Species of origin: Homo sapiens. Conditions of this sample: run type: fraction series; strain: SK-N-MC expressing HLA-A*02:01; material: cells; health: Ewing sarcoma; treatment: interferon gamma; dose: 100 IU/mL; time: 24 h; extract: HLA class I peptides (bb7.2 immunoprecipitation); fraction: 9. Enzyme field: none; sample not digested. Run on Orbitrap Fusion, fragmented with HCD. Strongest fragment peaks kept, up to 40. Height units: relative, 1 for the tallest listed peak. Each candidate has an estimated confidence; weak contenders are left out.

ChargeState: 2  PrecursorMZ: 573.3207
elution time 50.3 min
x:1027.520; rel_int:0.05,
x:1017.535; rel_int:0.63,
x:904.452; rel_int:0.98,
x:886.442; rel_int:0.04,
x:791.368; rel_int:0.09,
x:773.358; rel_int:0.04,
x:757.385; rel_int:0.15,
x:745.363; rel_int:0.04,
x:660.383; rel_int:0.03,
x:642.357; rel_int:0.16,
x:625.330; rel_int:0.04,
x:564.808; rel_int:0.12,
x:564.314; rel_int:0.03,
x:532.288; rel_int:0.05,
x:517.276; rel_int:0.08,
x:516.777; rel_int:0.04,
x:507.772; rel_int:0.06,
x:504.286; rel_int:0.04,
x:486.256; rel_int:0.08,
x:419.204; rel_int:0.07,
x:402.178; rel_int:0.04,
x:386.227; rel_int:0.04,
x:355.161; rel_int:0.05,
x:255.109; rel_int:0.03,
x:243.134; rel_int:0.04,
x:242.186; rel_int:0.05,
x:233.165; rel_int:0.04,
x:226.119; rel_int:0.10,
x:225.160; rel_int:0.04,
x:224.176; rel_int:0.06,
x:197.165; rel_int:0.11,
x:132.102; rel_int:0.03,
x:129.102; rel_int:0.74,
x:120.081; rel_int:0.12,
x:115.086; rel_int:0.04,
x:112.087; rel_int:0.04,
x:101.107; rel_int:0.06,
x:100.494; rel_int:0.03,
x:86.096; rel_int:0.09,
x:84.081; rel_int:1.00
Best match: KLFDRPQEL
How sure: secure, 99%
Mass error: +2.4 ppm; Share of listed intensity explained: 75%; Backbone bonds with an ion: 6 of 8; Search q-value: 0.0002; From protein: DENN domain-containing protein 4C (DENND4C, Q5VZ89); Protein's organism: Homo sapiens; Precursor neutral mass: 1144.627 Da; Residues whose order the peaks leave open: P6-E8
Fragment matches: imm(K-NH3) 84.081; y7 904.452; y8 1017.535; y5 642.357; y6 757.385; prec-NH3++ 564.808; imm(F) 120.081; internal PQ 226.119; imm(L/I) 86.096; y4 486.256; internal FDR 419.204; a1 101.107; b2-H2O 224.176; b8++ 507.772; internal PQE 355.161; b2 242.186; internal LFDR 532.288; imm(R-NH3) 112.087; b4 504.286; y5-NH3 625.330; y7-H2O 886.442; y2-H2O 243.134; b2-NH3 225.160; y1 132.102; b5 660.383; prec-H2O++ 564.314